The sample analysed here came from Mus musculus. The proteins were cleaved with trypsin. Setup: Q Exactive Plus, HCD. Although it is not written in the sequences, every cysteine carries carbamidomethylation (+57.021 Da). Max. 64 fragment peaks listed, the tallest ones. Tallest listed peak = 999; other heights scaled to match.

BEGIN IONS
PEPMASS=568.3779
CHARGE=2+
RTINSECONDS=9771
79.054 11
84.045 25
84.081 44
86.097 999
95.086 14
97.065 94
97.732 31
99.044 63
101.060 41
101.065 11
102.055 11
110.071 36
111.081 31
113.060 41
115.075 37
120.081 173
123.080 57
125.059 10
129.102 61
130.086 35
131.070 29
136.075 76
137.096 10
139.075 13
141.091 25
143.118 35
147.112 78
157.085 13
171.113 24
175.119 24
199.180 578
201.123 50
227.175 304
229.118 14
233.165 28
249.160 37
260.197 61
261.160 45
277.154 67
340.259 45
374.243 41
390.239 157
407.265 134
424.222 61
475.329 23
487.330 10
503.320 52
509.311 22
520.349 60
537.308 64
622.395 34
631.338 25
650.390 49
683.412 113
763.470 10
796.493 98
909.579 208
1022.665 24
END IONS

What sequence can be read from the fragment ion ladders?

Precursor: m/z 568.3779; charge: 2+; neutral mass: 1134.741 Da.

The y series is read from the C-terminus and starts from water plus a proton (19.018):
y1 147.112: +128.094 = K
y2 260.197: +113.085 = L/I
y3 407.265: +147.068 = F
y4 520.349: +113.084 = L/I
y5 683.412: +163.063 = Y
y6 796.493: +113.081 = L/I
y7 909.579: +113.086 = L/I
y8 1022.665: +113.086 = L/I
From the end of the y ladder to the whole peptide (MH+): 113.08 = L/I

With a proton (1.007) as the starting point, the b ladder from the N-terminus reads:
b2 227.175: +226.168 = tentatively L/I + L/I
b3 340.259: +113.084 = L/I

The matched sequence, IILLYIFLK, has a theoretical mass of 1134.742 Da. The masses do not tell L from I, so that choice is not read from the ladders.

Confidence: 0.99
Annotation: 86.097 -> L/I immonium, 199.180 -> a2, 227.175 -> b2, 909.579 -> y7, 120.081 -> F immonium, 390.239 -> y3-NH3, 407.265 -> y3, 683.412 -> y5, 796.493 -> y6, 147.112 -> y1, 136.075 -> Y immonium, 277.154 -> LY internal, 537.308 -> LYIF internal, 260.197 -> y2, 129.102 -> y1-H2O, 424.222 -> YIF internal, 520.349 -> y4, 503.320 -> y4-NH3, 261.160 -> IF internal, 340.259 -> b3, 84.081 -> K-NH3 immonium, 374.243 -> IFL internal, 249.160 -> LY-CO internal, 130.086 -> y1-NH3, 233.165 -> IF-CO internal, 1022.665 -> y8